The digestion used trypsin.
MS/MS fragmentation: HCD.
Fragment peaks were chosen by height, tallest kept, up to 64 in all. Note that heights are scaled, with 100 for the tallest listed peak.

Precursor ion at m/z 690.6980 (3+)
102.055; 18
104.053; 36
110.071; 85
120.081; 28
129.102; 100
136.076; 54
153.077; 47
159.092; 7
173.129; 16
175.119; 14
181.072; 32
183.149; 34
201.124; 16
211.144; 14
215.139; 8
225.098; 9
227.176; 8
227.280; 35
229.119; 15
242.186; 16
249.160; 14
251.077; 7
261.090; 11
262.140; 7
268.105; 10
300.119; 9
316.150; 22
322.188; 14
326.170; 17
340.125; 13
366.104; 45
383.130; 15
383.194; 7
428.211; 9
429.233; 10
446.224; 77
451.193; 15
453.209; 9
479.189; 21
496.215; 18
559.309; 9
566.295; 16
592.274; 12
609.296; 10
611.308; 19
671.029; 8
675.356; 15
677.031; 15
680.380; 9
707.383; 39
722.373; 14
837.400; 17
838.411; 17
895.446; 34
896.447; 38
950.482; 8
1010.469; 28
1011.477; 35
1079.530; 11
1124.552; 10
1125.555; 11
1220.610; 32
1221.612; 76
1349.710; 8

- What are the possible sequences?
  * [+43.0058]-HSDIILKPLDGMGGASIFR (very likely)

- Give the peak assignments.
  104.05 is imm(M), 110.07 is imm(H), 120.08 is imm(F), 153.08 is a1, 175.12 is y1, 181.07 is b1, 268.11 is b2, 316.15 is internal SDI, 322.19 is y2, 326.17 is internal PLD, 383.13 is b3, 383.19 is internal PLDG, 429.23 is internal SDII, 496.22 is b4, 609.30 is b5, 707.38 is y7, 895.45 is y9, 896.45 is y9 13C, 1010.47 is y10, 1220.61 is y12

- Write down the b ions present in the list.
  b1, b2, b3, b4 and b5.

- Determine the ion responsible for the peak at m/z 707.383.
  The peak at m/z 707.383 is the ion y7, which here means the last 7 residues (GGASIFR), charge 1+.

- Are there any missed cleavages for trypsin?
  No missed cleavages.